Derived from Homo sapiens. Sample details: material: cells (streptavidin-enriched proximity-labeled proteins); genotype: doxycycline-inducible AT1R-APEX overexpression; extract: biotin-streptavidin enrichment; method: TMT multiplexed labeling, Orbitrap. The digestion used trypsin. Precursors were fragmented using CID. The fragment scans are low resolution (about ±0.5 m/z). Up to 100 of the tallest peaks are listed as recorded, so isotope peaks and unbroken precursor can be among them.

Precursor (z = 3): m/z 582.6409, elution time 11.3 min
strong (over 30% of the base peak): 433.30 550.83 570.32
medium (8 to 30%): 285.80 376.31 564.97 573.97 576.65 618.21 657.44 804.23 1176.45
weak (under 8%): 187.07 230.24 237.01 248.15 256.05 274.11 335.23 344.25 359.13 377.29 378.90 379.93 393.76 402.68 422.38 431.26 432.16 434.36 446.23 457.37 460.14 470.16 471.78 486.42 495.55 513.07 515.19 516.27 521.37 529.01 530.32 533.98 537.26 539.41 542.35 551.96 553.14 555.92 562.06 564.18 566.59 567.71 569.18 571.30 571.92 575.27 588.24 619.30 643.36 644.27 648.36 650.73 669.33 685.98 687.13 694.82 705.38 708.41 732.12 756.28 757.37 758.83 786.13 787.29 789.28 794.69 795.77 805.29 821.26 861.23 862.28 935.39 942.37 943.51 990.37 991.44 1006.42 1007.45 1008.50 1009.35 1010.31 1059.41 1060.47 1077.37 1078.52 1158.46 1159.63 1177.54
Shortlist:
* (+229.16)-SEGDSVGESVHGK(+229.16)	secure
Bond coverage: 10 of 12 | Protein's organism: Homo sapiens
Peak identities: 285.80 -> y3^2; 376.31 -> y1; 377.29 -> y1 iso1; 393.76 -> b6-H2O^2; 431.26 -> b7^2; 433.30 -> y2; 434.36 -> y2 iso1; 446.23 -> b2; 471.78 -> y7^2; 521.37 -> y8^2; 530.32 -> b9-H2O^2; 539.41 -> b9^2; 564.97 -> y9^2; 570.32 -> y3; 571.30 -> y3 iso1; 576.65 -> precursor-H2O^3; 618.21 -> b4; 619.30 -> b4 iso1; 657.44 -> b11^2; 669.33 -> y4; 685.98 -> b12^2; 705.38 -> b5; 756.28 -> y5; 757.37 -> y5 iso1; 804.23 -> b6; 805.29 -> b6 iso1; 861.23 -> b7; 862.28 -> b7 iso1; 990.37 -> b8; 991.44 -> b8 iso1; 1059.41 -> b9-H2O; 1060.47 -> b9-H2O iso1; 1077.37 -> b9; 1078.52 -> b9 iso1; 1158.46 -> b10-H2O; 1159.63 -> b10-H2O iso1; 1176.45 -> b10; 1177.54 -> b10 iso1